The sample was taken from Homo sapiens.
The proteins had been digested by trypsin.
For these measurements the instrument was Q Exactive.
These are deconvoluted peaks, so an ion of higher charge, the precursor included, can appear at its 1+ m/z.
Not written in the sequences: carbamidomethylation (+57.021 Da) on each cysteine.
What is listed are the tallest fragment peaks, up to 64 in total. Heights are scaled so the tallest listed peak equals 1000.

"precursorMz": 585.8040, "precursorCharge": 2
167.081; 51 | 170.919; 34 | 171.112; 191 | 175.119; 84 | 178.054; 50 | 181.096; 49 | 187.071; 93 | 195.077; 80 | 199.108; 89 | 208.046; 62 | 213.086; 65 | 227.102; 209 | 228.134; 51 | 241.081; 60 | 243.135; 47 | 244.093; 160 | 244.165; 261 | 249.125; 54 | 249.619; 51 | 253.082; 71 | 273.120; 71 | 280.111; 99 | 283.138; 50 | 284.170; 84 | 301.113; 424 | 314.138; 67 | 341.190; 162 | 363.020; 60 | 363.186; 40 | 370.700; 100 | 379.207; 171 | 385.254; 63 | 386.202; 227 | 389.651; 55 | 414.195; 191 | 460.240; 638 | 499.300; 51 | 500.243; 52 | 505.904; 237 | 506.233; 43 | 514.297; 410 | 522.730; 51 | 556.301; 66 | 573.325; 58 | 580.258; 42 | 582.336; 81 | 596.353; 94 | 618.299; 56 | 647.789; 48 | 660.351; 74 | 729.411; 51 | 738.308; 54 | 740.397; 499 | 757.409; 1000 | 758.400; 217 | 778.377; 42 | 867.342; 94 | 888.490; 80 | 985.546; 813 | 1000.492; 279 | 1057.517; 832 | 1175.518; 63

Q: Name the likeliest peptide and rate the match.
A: IGGGEPSLPSEK
Posterior probability: 0.99
Other contenders: none

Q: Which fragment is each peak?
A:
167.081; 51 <unassigned> | 170.919; 34 <unassigned> | 171.112; 191 <b2> | 175.119; 84 <unassigned> | 178.054; 50 <unassigned> | 181.096; 49 <unassigned> | 187.071; 93 <int GE> | 195.077; 80 <unassigned> | 199.108; 89 <int EP-CO> | 208.046; 62 <unassigned> | 213.086; 65 <unassigned> | 227.102; 209 <int EP> | 228.134; 51 <b3> | 241.081; 60 <unassigned> | 243.135; 47 <unassigned> | 244.093; 160 <int GGE> | 244.165; 261 <unassigned> | 249.125; 54 <unassigned> | 249.619; 51 <unassigned> | 253.082; 71 <unassigned> | 273.120; 71 <unassigned> | 280.111; 99 <unassigned> | 283.138; 50 <unassigned> | 284.170; 84 <unassigned> | 301.113; 424 <int GGGE> | 314.138; 67 <unassigned> | 341.190; 162 <unassigned> | 363.020; 60 <unassigned> | 363.186; 40 <y3> | 370.700; 100 <y7-NH3++> | 379.207; 171 <y7++> | 385.254; 63 <unassigned> | 386.202; 227 <a5> | 389.651; 55 <unassigned> | 414.195; 191 <b5> | 460.240; 638 <y4> | 499.300; 51 <unassigned> | 500.243; 52 <unassigned> | 505.904; 237 <unassigned> | 506.233; 43 <unassigned> | 514.297; 410 <unassigned> | 522.730; 51 <unassigned> | 556.301; 66 <y5-NH3> | 573.325; 58 <y5> | 580.258; 42 <unassigned> | 582.336; 81 <unassigned> | 596.353; 94 <unassigned> | 618.299; 56 <unassigned> | 647.789; 48 <unassigned> | 660.351; 74 <y6> | 729.411; 51 <unassigned> | 738.308; 54 <unassigned> | 740.397; 499 <unassigned> | 757.409; 1000 <y7> | 758.400; 217 <unassigned> | 778.377; 42 <unassigned> | 867.342; 94 <unassigned> | 888.490; 80 <unassigned> | 985.546; 813 <unassigned> | 1000.492; 279 <y10> | 1057.517; 832 <y11> | 1175.518; 63 <unassigned>

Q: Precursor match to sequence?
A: A theoretical m/z of 585.8037 puts the error at +0.5 ppm.

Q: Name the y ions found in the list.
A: y3, y4, y5, y6, y7, y10 and y11.